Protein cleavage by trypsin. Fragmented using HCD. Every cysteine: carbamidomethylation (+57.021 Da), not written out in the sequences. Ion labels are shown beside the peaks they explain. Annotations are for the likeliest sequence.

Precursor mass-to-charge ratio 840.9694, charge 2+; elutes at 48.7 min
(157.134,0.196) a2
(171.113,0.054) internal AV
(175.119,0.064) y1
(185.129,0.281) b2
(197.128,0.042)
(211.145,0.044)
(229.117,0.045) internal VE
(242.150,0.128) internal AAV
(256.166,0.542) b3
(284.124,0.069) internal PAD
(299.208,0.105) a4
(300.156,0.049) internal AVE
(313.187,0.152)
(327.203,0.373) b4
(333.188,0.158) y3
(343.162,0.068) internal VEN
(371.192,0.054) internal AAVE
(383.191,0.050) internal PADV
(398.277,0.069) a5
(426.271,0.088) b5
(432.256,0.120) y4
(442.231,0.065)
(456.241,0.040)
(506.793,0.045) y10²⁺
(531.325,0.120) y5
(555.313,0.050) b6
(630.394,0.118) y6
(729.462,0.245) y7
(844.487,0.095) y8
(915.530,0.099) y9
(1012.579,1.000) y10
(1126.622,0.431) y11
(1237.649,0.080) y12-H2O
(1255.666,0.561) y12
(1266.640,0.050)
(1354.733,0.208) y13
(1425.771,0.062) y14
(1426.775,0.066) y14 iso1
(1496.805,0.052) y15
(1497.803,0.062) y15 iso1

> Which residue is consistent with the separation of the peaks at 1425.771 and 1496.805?
Delta = 71.034; match: alanine (A) (residue mass 71.037).

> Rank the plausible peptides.
AIAAVENPADVVVVSAR - firm, 99%

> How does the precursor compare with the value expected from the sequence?
The m/z calculates to 840.9676, so the error is +2.1 ppm.

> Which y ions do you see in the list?
y1, y3, y4, y5, y6, y7, y8, y9, y10, y11, y12, y13, y14 and y15.